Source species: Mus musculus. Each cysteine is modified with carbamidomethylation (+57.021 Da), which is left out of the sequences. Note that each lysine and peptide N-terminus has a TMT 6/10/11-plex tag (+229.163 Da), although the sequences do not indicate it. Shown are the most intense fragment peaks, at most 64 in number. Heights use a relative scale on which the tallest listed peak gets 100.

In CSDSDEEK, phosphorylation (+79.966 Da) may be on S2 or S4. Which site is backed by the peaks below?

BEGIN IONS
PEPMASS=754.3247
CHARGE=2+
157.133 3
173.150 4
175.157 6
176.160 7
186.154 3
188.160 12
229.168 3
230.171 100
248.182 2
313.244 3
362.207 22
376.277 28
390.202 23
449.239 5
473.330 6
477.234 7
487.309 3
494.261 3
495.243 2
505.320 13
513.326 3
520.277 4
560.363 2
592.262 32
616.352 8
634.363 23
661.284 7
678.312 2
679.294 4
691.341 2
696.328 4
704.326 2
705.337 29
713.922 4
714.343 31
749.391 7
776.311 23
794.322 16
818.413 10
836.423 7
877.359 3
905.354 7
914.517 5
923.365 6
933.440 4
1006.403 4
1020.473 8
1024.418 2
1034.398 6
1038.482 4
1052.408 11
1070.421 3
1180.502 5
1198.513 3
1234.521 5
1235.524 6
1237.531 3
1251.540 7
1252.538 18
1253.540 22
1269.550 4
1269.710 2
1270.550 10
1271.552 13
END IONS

There is a fit between b2+ at 477.234 and b3+ at 592.262 and S4, and none between b2+ at 477.234 and b3+ at 592.262 and S2. With the modification at S4, the peptide reads CSDS(ph)DEEK.

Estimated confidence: very strong, 99%
Identified fragments: 376.277 y1+, 505.320 y2+, 634.363 y3+, 749.391 y4+, 390.202 b1+, 477.234 b2+, 592.262 b3+, 487.309 y2-H2O+, 616.352 y3-H2O+, 818.413 y5-H3PO4+, 933.440 y6-H3PO4+, 1020.473 y7-H3PO4+, 661.284 b4-H3PO4+, 776.311 b5-H3PO4+, 905.354 b6-H3PO4+, 1034.398 b7-H3PO4+, 362.207 a1+, 449.239 a2+, 705.337 p-H3PO4++, 230.171 cleaved tag